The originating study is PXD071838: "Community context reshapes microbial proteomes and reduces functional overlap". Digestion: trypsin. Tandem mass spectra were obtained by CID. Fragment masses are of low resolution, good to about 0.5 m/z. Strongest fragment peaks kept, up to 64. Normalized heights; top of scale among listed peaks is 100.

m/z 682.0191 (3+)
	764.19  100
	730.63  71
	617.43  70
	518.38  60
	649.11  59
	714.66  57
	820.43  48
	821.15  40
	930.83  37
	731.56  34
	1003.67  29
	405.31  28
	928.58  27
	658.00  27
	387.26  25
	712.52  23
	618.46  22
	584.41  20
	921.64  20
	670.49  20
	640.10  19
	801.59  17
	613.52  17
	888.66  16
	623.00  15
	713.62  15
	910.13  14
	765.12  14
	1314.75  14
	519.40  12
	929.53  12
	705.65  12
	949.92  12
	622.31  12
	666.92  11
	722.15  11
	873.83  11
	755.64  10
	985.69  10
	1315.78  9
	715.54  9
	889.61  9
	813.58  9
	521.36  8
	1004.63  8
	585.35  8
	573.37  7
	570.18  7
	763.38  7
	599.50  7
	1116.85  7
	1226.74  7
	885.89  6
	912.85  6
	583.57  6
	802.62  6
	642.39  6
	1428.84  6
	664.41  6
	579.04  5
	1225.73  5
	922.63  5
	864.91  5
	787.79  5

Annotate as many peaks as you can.
- y3, 405.31
- y4, 518.38
- y5, 617.43
- y6, 730.63
- y7, 801.59
- y8, 888.66
- y9, 1003.67
- y10, 1116.85
- y12++, 666.92
- y14++, 787.79
- y16++, 873.83
- y17++, 930.83
- b6, 584.41
- b7, 712.52
- b8, 813.58
- b9, 928.58
- b10++, 521.36
- b11++, 579.04
- b12++, 622.31
- b13, 1314.75
- b14++, 714.66
- b15++, 764.19
- b16++, 820.43
- b18++, 949.92
- y3-H2O, 387.26
- y5-H2O, 599.50
- y13-H2O++, 722.15
- y17-H2O++, 921.64
- b12-H2O, 1225.73
- b12-NH3, 1226.74
- b12-H2O++, 613.52
- b13-H2O++, 649.11
- b14-H2O++, 705.65
- b13++ or y12-H2O++, 658.00
- y4 iso1, 519.40
- b6 iso1, 585.35
- y5 iso1, 618.46
- y6 iso1, 731.56
- y7 iso1, 802.62
- y8 iso1, 889.61
- b9 iso1, 929.53
- y9 iso1, 1004.63
- b13 iso1, 1315.78

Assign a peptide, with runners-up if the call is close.
AINDGLQTDIDSALVIEEK (near certain, 99%)